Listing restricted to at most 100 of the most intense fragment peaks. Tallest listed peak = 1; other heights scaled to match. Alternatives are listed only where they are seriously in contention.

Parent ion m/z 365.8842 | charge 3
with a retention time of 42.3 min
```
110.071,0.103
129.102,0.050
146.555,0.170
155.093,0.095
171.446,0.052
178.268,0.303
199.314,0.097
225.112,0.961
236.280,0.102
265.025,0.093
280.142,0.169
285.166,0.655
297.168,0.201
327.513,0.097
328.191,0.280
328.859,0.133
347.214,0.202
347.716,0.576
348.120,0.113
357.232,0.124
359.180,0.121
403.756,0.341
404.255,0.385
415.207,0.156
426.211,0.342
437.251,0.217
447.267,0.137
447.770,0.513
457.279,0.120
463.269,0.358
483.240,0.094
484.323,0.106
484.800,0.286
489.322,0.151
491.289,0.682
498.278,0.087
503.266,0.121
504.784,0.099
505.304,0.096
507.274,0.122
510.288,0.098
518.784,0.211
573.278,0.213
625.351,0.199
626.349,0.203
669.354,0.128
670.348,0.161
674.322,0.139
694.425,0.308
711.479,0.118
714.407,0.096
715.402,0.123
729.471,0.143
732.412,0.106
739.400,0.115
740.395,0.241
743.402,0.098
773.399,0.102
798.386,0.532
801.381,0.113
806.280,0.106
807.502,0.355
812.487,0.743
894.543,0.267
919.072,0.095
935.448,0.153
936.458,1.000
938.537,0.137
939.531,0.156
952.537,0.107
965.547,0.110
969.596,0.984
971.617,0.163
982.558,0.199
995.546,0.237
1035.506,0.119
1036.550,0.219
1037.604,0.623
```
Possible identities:
1. [Gln->pyro-Glu]-QRRPRLSSL (secure, 99%)
Modifications: cyclisation to pyroglutamate on the N-terminus | Elemental formula: C46H82N18O13 | Precursor error: -0.1 ppm | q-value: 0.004 | Stretches of unproven order: R3-R5
Assignments: 285.166 is c2, 328.191 is y6-NH3^2, 347.716 is c5^2, 404.255 is c6^2, 447.770 is c7^2, 484.800 is z8^2, 491.289 is c8^2, 694.425 is c5, 807.502 is c6, 812.487 is z7, 894.543 is c7, 969.596 is z8+H

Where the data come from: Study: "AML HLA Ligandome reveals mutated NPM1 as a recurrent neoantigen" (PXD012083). Species sampled: Homo sapiens. The sample: clinical group: acute myeloid leukemia; extract: HLA-bound peptides (immunoprecipitation). Protease: none. Fragmentation was done with EThcD.